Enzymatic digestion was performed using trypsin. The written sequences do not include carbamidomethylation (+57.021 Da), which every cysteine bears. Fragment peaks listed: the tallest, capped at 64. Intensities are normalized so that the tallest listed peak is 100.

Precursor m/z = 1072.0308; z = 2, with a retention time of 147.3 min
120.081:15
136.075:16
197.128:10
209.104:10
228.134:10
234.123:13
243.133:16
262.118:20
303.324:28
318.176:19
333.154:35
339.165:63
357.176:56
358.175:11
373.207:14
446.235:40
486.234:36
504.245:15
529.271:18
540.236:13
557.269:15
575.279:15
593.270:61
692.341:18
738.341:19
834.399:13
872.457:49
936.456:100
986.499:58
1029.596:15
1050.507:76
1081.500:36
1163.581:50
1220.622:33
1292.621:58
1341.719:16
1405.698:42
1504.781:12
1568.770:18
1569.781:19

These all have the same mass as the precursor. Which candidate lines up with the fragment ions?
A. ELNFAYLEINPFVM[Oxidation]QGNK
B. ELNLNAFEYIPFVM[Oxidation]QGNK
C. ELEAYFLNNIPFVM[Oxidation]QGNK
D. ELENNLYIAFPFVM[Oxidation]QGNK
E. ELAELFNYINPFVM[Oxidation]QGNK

Result: A, ELNFAYLEINPFVM[Oxidation]QGNK.

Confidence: 99%
Peak labels: 936.456 [y_8] | 1050.507 [y_9] | 339.165 [b_3-H2O] | 593.270 [y_5] | 1292.621 [y_11] | 986.499 [y_9-CH4SO] | 357.176 [b_3] | 1163.581 [y_10] | 872.457 [y_8-CH4SO] | 1405.698 [y_12] | 446.235 [y_4] | 486.234 [b_4-H2O] | 333.154 [int NFA] | 262.118 [int NF] | 318.176 [y_3] | 738.341 [b_6] | 1569.781 [y_13 M+1] | 692.341 [y_6] | 1568.770 [y_13] | 529.271 [y_5-CH4SO] | 243.133 [b_2] | 136.075 [immonium Y] | 557.269 [b_5-H2O] | 120.081 [immonium F] | 504.245 [b_4] | 575.279 [b_5] | 234.123 [int NF-CO] | 834.399 [b_7-NH3] | 1504.781 [y_13-CH4SO] | 228.134 [int LN]